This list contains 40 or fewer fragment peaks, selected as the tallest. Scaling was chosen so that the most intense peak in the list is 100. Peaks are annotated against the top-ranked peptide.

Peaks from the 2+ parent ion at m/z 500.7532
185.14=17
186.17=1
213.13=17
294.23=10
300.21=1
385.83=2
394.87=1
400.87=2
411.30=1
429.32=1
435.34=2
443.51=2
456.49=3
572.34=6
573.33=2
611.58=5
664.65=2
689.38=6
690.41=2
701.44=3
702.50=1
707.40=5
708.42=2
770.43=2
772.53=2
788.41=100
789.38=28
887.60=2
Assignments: a2 at 185.14; b2 at 213.13; y2 at 294.23; b3 at 300.21; b4-H2O at 411.30; b4 at 429.32; y4 at 572.34; y4 iso1 at 573.33; b6-H2O at 689.38; y5 at 701.44; y5 iso1 at 702.50; b6 at 707.40; b6 iso1 at 708.42; y6-H2O at 770.43; y6 at 788.41; y6 iso1 at 789.38; y7 at 887.60
Putative peptide: LVSEYDFK
Estimated confidence: near certain, 99%
PTMs: none; Elemental formula: C47H69N9O15; Explained intensity: 90%; Bond coverage: 5 of 7; From protein: PB1 domain-containing protein (mhp683, Q5ZZM4); Location: 313-320; Order not fixed by the main ion series: Y5-D6, F7-K8

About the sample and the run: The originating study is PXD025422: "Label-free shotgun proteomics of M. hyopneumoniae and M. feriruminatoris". Species in the dataset: Mesomycoplasma hyopneumoniae 232 and Mycoplasma feriruminatoris. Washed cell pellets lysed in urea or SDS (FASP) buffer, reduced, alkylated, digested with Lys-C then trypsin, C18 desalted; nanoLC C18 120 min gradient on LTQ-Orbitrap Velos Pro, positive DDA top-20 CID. Experimental condition: strain: 232; material: cells; medium: Hayflick medium without glucose with 0.5% sodium pyruvate; time: 48 h growth. Proteolysis: trypsin. Setup: LTQ Orbitrap Velos, CID. Low-resolution MS/MS; allow 0.5 m/z on fragment masses.